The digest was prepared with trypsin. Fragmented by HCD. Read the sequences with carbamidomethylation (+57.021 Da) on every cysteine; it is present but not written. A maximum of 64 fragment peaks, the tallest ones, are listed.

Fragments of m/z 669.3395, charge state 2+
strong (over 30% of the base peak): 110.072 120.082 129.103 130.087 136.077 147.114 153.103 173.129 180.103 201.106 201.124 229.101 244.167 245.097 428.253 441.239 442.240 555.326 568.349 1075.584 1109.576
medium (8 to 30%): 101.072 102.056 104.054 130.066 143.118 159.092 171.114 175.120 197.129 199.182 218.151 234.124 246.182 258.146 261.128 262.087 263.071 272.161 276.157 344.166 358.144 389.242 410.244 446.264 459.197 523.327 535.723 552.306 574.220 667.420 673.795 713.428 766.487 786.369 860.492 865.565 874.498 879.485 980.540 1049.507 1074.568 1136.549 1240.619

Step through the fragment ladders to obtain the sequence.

From precursor m/z 669.3395 and charge 2+, the neutral mass comes to 1336.664 Da.

The y-ion series, read from the C-terminus, with a start of 19.018 (water plus a proton):
y1 147.114: +128.096 = K
y2 276.157: +129.043 = E
y3 389.242: +113.085 = L/I
y4 552.306: +163.064 = Y
y? 879.485: +327.179 = a gap, not read here
y? 980.540: +101.055 = T
y? 1109.576: +129.036 = E
y? 1240.619: +131.043 = M
Mass difference, last y ion to MH+: 97.05 = P

b ladder, read from the N-terminal end, beginning with a proton (1.007):
b2 229.101: +228.094 = a gap that may be D + L/I, or E + V, or M + P, or N + N (this step gives no order)
b3 358.144: +129.043 = E
b4 459.197: +101.053 = T
b5 574.220: +115.023 = D
b7 786.369: +212.149 = a gap that may be L/I + V (this step gives no order)

From these steps alone: PMETD(212.149 Da)YLEK. Leu and Ile weigh the same, so both are written L.

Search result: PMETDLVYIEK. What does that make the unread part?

The gap of 212.149 is LV, calculated 212.152.
Whole peptide: calculated 1336.658 Da, measured 1336.664.

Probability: 99%
Peak labels: 102.056 [imm. E], 104.054 [imm. M], 129.103 [y1-18], 130.087 [y1-17], 136.077 [imm. Y], 147.114 [y1], 201.106 [a2], 229.101 [b2], 258.146 [y2-18], 276.157 [y2], 358.144 [b3], 389.242 [y3], 459.197 [b4], 552.306 [y4], 574.220 [b5], 786.369 [b7], 879.485 [y7], 980.540 [y8], 1109.576 [y9], 1240.619 [y10]